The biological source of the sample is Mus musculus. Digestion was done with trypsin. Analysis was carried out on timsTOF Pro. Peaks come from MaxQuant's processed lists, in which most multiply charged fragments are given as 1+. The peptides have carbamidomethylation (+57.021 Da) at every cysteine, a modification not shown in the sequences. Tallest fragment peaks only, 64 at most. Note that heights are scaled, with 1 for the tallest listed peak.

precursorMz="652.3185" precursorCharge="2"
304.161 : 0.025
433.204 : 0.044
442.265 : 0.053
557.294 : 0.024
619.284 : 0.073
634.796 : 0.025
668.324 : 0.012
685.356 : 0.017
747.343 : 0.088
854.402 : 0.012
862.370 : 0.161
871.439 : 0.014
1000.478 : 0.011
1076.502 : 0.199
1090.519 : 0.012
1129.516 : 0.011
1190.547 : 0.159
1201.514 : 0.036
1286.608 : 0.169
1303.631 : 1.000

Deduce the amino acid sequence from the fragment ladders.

Taking the precursor at m/z 652.3185 with its charge of 2+, we get a neutral mass of 1302.622 Da.

y ladder as read from the C-terminus, with water plus a proton (19.018) as the base:
y2 304.161: +285.143 = a gap, perhaps E + R, or V + W
y3 433.204: +129.043 = E
y4 619.284: +186.080 = W
y5 747.343: +128.059 = Q
y6 862.370: +115.027 = D
y ion 1076.502: +214.132 = a gap, perhaps L/I + T
y ion 1190.547: +114.045 = N
Last y -> MH+ (whole peptide): 113.08 = L/I

Series: b; read from: N-terminus; start: a proton (1.007):
b ion 442.265: +441.258 = a gap, not read here
b ion 557.294: +115.029 = D
b ion 685.356: +128.062 = Q
b ion 871.439: +186.083 = W
b ion 1000.478: +129.039 = E
b ion 1129.516: +129.038 = E
Last b ion to whole peptide (MH+, less water): 156.10 = R

These singly charged ions give only part of the sequence: LN<gap 214.132>DQWEER. L is written for L/I.

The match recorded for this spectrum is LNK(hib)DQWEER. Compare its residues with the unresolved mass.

214.132 = K(hib) (calculated 214.132)
Peptide mass: 1302.620 Da (calculated).

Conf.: 90%
Annotated peaks:
- y2+, 304.161
- y3+, 433.204
- y4+, 619.284
- y5+, 747.343
- y6+, 862.370
- y7+, 1076.502
- y8+, 1190.547
- b3+, 442.265
- b4+, 557.294
- b5+, 685.356
- b6+, 871.439
- b7+, 1000.478
- b8+, 1129.516
- b5-NH3+, 668.324
- b6-NH3+, 854.402
- p+, 1303.631